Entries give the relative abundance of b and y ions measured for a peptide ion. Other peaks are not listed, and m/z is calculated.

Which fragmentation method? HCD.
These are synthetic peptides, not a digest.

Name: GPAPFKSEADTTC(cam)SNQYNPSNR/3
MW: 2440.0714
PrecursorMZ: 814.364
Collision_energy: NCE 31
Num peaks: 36
155.081 22 b2
175.119 8 y1
226.119 16 b3
237.127 1 y4++
289.162 6 y2
323.171 2 b4
376.194 5 y3
470.240 4 b5
473.247 100 y4
500.740 2 b10++
551.264 4 b11++
587.290 47 y5
598.335 2 b6
601.788 2 b12++
620.262 2 y10++
685.367 1 b7
725.319 2 b14++
750.353 47 y6
782.341 4 b15++
814.409 50 b8
846.370 8 b16++
878.411 17 y7
885.446 6 b9
927.902 1 b17++
986.427 1 y17++
992.454 13 y8
1000.473 8 b10
1079.486 18 y9
1101.521 7 b11
1108.487 3 y19++
1202.569 9 b12
1239.517 10 y10
1340.565 2 y11
1362.599 3 b13
1449.631 3 b14
1563.674 1 b15

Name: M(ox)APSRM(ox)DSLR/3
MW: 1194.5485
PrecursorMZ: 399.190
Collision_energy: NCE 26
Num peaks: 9
175.119 4 y1
219.080 9 b2
288.203 1 y2
375.235 8 y3
397.203 1 y6++
440.719 11 y7++
489.245 100 y8++
524.764 12 y9++
637.297 1 y5

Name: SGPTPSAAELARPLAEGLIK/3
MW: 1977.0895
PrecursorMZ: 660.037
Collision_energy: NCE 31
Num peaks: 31
145.061 3 b2
147.113 7 y1
242.114 5 b3
260.197 6 y2
343.161 8 b4
373.281 1 y3
420.763 1 y8++
430.302 4 y4
440.214 1 b5
498.814 1 y9++
534.332 1 y10++
590.874 2 y11++
598.283 1 b7
630.382 1 y6
655.396 2 y12++
690.914 5 y13++
726.433 6 y14++
743.466 1 y7
769.949 13 y15++
818.475 100 y16++
840.519 3 y8
868.999 9 y17++
917.525 2 y18++
946.036 1 y19++
996.620 1 y9
1067.657 1 y10
1180.741 1 y11
1309.784 1 y12
1380.821 1 y13
1451.858 1 y14
1538.890 1 y15

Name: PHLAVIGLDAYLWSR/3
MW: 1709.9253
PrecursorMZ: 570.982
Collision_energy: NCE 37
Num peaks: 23
175.119 24 y1
235.119 49 b2
262.151 25 y2
281.161 2 y4++
316.200 1 b6++
344.711 4 b7++
348.203 18 b3
419.240 43 b4
448.230 97 y3
458.766 8 b9++
518.309 77 b5
561.314 100 y4
631.393 28 b6
688.414 62 b7
724.378 77 y5
795.415 50 y6
801.498 8 b8
910.442 61 y7
916.525 20 b9
987.562 20 b10
1023.526 4 y8
1080.547 14 y9
1150.625 4 b11